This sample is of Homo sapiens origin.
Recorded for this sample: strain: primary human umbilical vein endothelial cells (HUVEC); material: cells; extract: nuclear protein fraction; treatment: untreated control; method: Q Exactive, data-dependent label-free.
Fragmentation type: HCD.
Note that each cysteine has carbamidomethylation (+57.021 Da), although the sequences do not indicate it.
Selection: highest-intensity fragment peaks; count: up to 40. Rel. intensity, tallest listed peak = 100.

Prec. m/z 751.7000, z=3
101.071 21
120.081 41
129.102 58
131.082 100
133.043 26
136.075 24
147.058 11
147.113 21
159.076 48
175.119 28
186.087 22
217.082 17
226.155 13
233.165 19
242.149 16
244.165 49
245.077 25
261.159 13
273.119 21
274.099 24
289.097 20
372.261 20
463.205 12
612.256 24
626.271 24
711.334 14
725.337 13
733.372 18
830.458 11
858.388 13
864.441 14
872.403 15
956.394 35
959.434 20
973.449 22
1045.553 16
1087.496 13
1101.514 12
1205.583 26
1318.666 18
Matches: {"SADESGQIFICSQEESIKPK": 0.90}
Chemical formula: C95H153N25O36S
Calculated mass: 2252.0631 Da
Error: +6.7 ppm
Matched intensity: 65%
Backbone bonds with an ion: 9 of 19
Protein: Eukaryotic translation initiation factor 3 subunit K (EIF3K, Q9UBQ5)
Location: 180-199
Observed mass: 2252.078 Da
Residues whose order the peaks leave open: S1-A2, D3-I8, S12-Q13, E14-I17
Marked peaks: 101.071 -> immonium Q | 120.081 -> immonium F | 129.102 -> y1-18 | 131.082 -> a2 | 133.043 -> immonium C(cam) | 147.113 -> y1 | 159.076 -> b2 | 186.087 -> internal GQ | 217.082 -> internal ES | 226.155 -> y2-18 | 233.165 -> internal IF-28 | 242.149 -> internal QI | 244.165 -> y2 | 245.077 -> internal DE | 261.159 -> internal IF | 273.119 -> internal SGQ | 372.261 -> y3 | 733.372 -> y12^2 | 830.458 -> y7 | 1045.553 -> y9 | 1205.583 -> y10 | 1318.666 -> y11